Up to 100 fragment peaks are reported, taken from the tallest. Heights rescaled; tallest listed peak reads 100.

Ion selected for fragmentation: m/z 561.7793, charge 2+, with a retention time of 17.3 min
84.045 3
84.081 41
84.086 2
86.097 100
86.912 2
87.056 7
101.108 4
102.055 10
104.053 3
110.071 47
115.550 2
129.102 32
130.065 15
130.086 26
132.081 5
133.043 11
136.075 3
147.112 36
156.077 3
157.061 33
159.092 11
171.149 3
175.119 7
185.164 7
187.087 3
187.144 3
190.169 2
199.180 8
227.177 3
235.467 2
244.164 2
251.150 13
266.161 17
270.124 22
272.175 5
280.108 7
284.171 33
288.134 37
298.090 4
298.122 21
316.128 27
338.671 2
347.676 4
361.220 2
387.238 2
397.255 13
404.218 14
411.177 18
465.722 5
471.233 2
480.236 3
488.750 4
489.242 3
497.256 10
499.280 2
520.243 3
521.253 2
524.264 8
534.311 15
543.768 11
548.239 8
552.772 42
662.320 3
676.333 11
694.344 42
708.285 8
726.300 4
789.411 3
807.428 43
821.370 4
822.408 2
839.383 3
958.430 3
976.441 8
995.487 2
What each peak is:
147.112  y1
284.171  y2
397.255  y3
534.311  y4
694.344  y5
347.676  y5++
807.428  y6
404.218  y6++
497.256  y7++
316.128  b2
726.300  b5
839.383  b6
976.441  b7
129.102  y1-H2O
130.086  y1-NH3
266.161  y2-H2O
708.285  b5-H2O
821.370  b6-H2O
958.430  b7-H2O
102.055  a1
288.134  a2
552.772  precursor-H2O++
251.150  int HL
411.177  int IC(+57.02)H
524.264  int IC(+57.02)HL
548.239  int C(+57.02)HLH
84.045  imm E-H2O
84.081  imm K-NH3
86.097  imm L/I
101.108  imm K
110.071  imm H
133.043  imm C(cam)
159.092  imm W
Ranked matches:
1. EWIC(+57.02)HLHK - confident
Mods: carbamidomethylation on C4
Precursor error: +0.0 ppm
Matched intensity: 75%
Cleavages seen: 7 of 7
Measured neutral mass: 1121.544 Da

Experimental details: Taxonomy: Homo sapiens. Fragmented using HCD.